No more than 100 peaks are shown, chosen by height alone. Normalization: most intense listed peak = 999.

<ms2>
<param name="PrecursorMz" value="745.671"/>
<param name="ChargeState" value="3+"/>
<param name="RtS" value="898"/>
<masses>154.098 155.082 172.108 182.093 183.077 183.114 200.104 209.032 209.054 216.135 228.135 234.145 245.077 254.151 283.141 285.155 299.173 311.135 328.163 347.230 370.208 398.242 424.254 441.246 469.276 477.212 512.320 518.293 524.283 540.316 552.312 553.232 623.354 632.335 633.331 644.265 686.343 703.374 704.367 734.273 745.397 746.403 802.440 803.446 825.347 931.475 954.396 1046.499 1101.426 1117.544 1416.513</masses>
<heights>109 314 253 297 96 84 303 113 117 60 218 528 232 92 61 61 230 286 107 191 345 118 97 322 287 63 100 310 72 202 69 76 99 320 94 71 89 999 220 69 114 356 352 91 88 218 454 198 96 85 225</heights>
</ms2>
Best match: QAQQDRDEM(ox)ADEVANGNLSK
Est. probability: 0.99
Modified residues: oxidation on M9; Molecular formula: C87H143N29O38S; Explained intensity: 63%; Backbone bonds with an ion: 11 of 19; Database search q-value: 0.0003; Observed mass: 2233.991 Da
Matched peaks:
- y2 +SK, 234.145
- y3 +L, 347.230
- y5 +GN, 518.293
- y6 +N, 632.335
- y7 +A, 703.374
- y8 +V, 802.440
- y9 +E, 931.475
- y10 +D, 1046.499
- y11 +A, 1117.544
- b2 +QA, 200.104
- b3 +Q, 328.163
- y2-H2O, 216.135
- y7-NH3, 686.343
- b2-H2O, 182.093
- b2-NH3, 183.077
- b3-NH3, 311.135
- b5-H2O, 553.232
- b7-NH3, 825.347
- b8-NH3, 954.396
- b8-H2O²⁺, 477.212
- b9-NH3, 1101.426
- b12-NH3, 1416.513
- a2, 172.108
- internal-NL, 228.135
- internal-DE, 245.077
- internal-VAN, 285.155
- y8 isotope, 803.446

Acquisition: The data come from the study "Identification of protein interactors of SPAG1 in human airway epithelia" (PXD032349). The sample was sourced from Homo sapiens. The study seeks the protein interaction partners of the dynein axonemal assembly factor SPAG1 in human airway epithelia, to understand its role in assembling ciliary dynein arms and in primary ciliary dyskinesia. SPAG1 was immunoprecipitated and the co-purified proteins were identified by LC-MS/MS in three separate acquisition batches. The proteins had been digested by trypsin. Recorded with HCD fragmentation (instrument: Q Exactive HF).